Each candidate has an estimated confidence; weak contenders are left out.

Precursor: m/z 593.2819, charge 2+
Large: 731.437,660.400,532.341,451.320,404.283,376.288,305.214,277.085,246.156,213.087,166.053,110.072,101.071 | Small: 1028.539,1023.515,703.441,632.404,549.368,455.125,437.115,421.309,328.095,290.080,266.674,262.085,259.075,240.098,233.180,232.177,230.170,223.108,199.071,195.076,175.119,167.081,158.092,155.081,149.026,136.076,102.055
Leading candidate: [+304.2071]-VQQAC[+57.0215]EM[+15.9949]
Confidence: confident, 98%
Other candidates: nothing close
PTMs: a TMTpro tag on the N-terminus, carbamidomethylation on C5 and oxidation on M7; Calculated mass: 1184.5490 Da; Precursor error: +0.2 ppm; Explained intensity: 59%; Cleavages seen: 5 of 6; From protein: Far upstream element-binding protein 2 (KHSRP, Q92945); Residues: 292-298; Cleavage: one end was not made by the enzyme
Interpreted peaks:
101.071,Q immonium
102.055,E immonium
166.053,y1
262.085,internal-C[+57.0215]E-CO
277.085,y2-H2O
290.080,internal-C[+57.0215]E
305.214,cleaved tag
376.288,a1
404.283,b1
437.115,y3-H2O
455.125,y3
532.341,b2
632.404,a3
660.400,b3
703.441,a4
731.437,b4

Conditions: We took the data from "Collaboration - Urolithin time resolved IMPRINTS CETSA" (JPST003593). The sample was sourced from Homo sapiens. HEK293 cells treated, heat-challenged (IMPRINTS-CETSA), soluble proteins digested, TMT16-labelled, pooled and fractionated offline; fractions analysed by LC-MS/MS on a Q Exactive. Experimental condition: strain: HEK293; material: cells; fraction: 2. Digestion was done with trypsin. Note that the data were acquired on Q Exactive with HCD fragmentation.